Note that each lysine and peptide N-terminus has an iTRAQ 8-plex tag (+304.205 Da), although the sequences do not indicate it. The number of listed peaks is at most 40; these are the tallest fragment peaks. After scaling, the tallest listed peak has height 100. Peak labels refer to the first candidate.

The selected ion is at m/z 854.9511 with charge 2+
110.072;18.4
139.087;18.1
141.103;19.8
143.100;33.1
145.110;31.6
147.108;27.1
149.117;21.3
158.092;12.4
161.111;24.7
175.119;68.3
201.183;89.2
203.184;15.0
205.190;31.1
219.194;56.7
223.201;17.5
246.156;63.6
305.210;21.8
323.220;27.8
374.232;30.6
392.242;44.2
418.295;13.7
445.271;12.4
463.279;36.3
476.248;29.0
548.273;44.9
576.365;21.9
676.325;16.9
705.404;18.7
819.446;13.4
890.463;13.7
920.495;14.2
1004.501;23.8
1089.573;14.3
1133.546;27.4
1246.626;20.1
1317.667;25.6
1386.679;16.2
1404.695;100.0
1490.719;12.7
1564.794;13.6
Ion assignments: 158.092 = y1-NH3 | 175.119 = y1 | 246.156 = y2 | 305.210 = intact tag | 392.242 = b1 | 445.271 = b2-H2O | 463.279 = b2 | 476.248 = y4 | 576.365 = b3 | 676.325 = y6 | 705.404 = b4 | 819.446 = b5 | 890.463 = y8 | 920.495 = b6 | 1004.501 = y9 | 1133.546 = y10 | 1246.626 = y11 | 1317.667 = y12
Sequence: SALENTIAETEAR (prob. 0.99)
Mods: only the fixed ones
Molecular formula: C64[13C]7H121N20[15N]O27
Precursor mass error: -4.1 ppm
Share of listed intensity explained: 42%
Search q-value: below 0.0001
Protein's organism: Acanthochromis polyacanthus
Order not fixed by the main ion series: A8-E9, T10-E11

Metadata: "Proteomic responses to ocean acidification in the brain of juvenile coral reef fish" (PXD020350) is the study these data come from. Sample species: Acanthochromis polyacanthus. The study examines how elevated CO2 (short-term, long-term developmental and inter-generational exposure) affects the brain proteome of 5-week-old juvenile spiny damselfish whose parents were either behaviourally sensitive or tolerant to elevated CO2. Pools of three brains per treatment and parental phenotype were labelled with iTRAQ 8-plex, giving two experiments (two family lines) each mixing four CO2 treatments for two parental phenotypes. Sample details: material: whole brain; time: juvenile, 5 weeks old; extract: protein, tryptic peptides, SCX fractionated; mixed channels: control and elevated CO2 (short-term, long-term, inter-generational) for sensitive and tolerant parental phenotypes. Proteolytic enzyme: trypsin. Instrument of acquisition: Q Exactive HF.